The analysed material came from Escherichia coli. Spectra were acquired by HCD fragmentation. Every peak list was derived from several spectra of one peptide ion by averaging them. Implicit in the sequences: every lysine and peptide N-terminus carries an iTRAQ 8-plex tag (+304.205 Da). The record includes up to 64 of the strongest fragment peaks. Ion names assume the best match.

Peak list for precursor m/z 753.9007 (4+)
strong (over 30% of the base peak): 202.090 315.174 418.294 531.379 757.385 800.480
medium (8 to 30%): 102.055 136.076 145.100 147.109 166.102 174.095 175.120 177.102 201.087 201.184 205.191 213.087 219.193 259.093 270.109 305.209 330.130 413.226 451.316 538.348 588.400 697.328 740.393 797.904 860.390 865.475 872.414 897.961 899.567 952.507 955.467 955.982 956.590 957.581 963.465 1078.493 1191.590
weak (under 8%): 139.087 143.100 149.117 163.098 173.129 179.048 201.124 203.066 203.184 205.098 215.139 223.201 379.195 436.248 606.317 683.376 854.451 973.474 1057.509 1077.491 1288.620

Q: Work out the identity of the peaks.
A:
451.316 y1+
538.348 y2+
740.393 y10++
797.904 y11++
854.451 y12++
897.961 y13++
955.467 y14++
1057.509 y16++
418.294 b1+
531.379 b2+
588.400 b3+
800.480 b5+
270.109 internal GPD
330.130 internal AEE
102.055 Imm-E
305.209 whole tag
955.982 y14++ M+1

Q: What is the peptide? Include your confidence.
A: LLGPDVGFDSIN[+0.9840]DRPMAEELSK, probability 0.99

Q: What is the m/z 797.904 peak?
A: m/z: 797.904 | Ion: y11++ | Description: the last 11 residues (NDRPMAEELSK), charge 2+

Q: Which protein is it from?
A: Uronate isomerase (uxaC, P0A8G3), residues 311 to 332.

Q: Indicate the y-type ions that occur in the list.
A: y1, y2, y10, y11, y12, y13, y14 and y16.

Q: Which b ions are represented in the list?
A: b1, b2, b3 and b5.